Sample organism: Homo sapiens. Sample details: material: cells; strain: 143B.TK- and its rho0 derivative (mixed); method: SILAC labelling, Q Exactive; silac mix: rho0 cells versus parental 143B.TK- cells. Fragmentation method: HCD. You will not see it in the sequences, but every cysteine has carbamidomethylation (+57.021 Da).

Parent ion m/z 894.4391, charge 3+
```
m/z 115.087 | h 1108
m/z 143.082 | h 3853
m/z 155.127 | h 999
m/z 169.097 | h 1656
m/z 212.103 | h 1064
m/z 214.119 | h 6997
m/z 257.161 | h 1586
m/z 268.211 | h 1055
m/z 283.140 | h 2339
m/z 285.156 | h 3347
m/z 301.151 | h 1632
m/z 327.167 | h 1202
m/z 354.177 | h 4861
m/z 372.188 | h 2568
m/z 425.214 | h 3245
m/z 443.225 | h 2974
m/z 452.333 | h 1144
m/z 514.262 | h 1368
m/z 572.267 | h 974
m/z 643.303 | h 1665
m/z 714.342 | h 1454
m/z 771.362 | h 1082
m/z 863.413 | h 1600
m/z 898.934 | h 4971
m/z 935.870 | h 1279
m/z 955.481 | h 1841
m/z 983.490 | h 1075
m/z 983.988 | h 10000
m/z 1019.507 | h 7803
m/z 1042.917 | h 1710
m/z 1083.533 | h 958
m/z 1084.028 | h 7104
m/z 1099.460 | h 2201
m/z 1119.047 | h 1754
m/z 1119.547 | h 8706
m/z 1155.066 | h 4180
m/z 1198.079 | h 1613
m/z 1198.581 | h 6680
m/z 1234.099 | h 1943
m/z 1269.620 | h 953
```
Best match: AAAASAAEAGIATTGTEDSDDALLKM(+15.99)TI
Posterior probability: 90%
PTMs: oxidation on M26
Chemical formula: C110H185N29O46S
Calculated monoisotopic mass: 2680.2749 Da
Precursor mass error: +7.7 ppm
Share of listed intensity explained: 35%
Residues whose order the peaks leave open: I11-A12, T13-I28
Ions assigned: 214.12 (b3), 354.18 (b5-18), 143.08 (b2), 285.16 (b4), 425.21 (b6-18), 443.23 (b6), 372.19 (b5), 955.48 (b12), 643.30 (b8), 301.15 (internal AAAS), 257.16 (a4), 714.34 (b9), 514.26 (b7), 115.09 (a2), 771.36 (b10)